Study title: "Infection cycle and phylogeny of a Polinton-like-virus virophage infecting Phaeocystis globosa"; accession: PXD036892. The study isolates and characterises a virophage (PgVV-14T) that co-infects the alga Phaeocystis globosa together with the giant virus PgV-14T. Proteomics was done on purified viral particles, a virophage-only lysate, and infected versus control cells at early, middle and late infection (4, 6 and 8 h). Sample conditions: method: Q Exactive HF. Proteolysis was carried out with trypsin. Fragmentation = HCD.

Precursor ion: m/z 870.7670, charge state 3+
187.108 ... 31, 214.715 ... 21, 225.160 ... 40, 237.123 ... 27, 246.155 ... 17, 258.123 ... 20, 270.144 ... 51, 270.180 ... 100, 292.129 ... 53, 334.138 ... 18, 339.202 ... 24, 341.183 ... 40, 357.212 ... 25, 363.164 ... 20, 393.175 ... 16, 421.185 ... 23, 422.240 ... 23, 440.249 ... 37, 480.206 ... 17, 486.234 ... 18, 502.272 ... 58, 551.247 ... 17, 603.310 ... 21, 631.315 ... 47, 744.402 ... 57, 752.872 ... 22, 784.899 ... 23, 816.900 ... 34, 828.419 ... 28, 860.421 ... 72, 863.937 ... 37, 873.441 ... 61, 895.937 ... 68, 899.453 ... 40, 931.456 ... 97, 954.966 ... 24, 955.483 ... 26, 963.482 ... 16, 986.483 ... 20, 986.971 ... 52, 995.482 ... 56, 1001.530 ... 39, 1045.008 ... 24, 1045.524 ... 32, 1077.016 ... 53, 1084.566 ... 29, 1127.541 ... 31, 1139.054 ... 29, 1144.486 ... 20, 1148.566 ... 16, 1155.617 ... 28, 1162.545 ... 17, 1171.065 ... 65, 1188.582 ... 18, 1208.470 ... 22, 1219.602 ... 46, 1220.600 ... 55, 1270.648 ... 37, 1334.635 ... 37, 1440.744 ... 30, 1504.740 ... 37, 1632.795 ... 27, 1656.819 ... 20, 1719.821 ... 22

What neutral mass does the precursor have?
2609.279 Da, calculated as (m/z − 1.00728) × 3.

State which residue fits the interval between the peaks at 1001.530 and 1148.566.
Peak-to-peak difference 147.036; matches methionine (M) with oxidation, residue mass 147.035.

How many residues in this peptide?
The peptide is 25 residues long.

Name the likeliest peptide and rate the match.
1. AVVSTYQAASGAGLDAM[+15.9949]KELEQQAR 99%

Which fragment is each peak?
270.180 b3 | 931.456 y18^2+ | 860.421 y16^2+ | 895.937 y17^2+ | 1171.065 y22^2+ | 873.441 y7 | 502.272 y4 | 744.402 y6 | 995.482 y19^2+ | 1220.600 y23^2+ | 1077.016 y20^2+ | 292.129 int YQ | 986.971 y19-17^2+ | 631.315 y5 | 1219.602 y10 | 899.453 y18-64^2+ | 1001.530 y8 | 440.249 b5-18 | 863.937 y17-64^2+ | 1504.740 y13 | 1334.635 y11 | 816.900 y15^2+ | 187.108 int VS | 1127.541 y21^2+ | 1440.744 y13-64 | 1139.054 y22-64^2+ | 1084.566 y9-64 | 828.419 y16-64^2+ | 1632.795 y15 | 357.212 b4 | 339.202 b4-18 | 784.899 y15-64^2+ | 752.872 y13^2+ | 1719.821 y16 | 603.310 b6-18 | 986.483 y19-18^2+ | 363.164 int YQA | 1188.582 y23-64^2+ | 246.155 y2 | 480.206 int STYQ | 1162.545 y22-17^2+ | 1148.566 y9 | 393.175 int TYQ | 963.482 y19-64^2+

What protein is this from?
Semialdehyde dehydrogenase NAD-binding domain-containing protein (PANT1444_LOCUS19411, A0A7S0I1P1, Phaeocystis antarctica), residues 154 to 178.